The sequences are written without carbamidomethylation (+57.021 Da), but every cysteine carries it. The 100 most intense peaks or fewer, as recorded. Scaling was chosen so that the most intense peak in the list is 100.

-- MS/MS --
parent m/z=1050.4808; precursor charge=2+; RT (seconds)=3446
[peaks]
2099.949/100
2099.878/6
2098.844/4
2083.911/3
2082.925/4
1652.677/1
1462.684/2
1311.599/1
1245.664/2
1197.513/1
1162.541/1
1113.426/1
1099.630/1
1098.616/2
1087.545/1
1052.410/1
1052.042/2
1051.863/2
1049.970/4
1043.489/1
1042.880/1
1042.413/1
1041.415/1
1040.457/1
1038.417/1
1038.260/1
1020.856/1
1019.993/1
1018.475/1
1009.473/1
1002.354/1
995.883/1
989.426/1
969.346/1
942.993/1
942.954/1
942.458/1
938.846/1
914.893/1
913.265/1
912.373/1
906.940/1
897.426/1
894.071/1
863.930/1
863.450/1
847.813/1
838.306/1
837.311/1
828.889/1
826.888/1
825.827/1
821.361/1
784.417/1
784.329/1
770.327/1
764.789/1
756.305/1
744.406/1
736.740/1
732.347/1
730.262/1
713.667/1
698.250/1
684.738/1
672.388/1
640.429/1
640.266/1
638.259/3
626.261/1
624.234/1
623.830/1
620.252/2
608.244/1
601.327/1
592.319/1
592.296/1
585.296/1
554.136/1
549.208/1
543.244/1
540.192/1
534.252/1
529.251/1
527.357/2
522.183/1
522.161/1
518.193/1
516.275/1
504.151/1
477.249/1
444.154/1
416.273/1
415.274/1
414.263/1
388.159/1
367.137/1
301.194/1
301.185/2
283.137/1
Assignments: 301.185 y3; 414.263 y4; 527.357 y5; 640.429 y6; 1098.616 y11; 1245.664 y12; 1462.684 y14; 638.259 b6; 1002.354 b9; 897.426 y17-H2O^2+; 620.252 b6-H2O; 837.311 b8-H2O; 1018.475 precursor-CH4SO^2+; 2099.949 precursor; 838.306 b8-H2O isotope
Putative peptide: GCASYVGCM(ox)GGEQSLLIGPK [90%]
Mods: oxidation on M9
Formula: C87H142N24O30S3
Calculated mass: 2098.9486 Da
Precursor mass error: -0.7 ppm
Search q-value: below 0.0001
Precursor neutral mass: 2098.947 Da

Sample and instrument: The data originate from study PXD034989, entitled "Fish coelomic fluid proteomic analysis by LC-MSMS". The digesting enzyme was trypsin. Spectra were acquired on timsTOF Pro.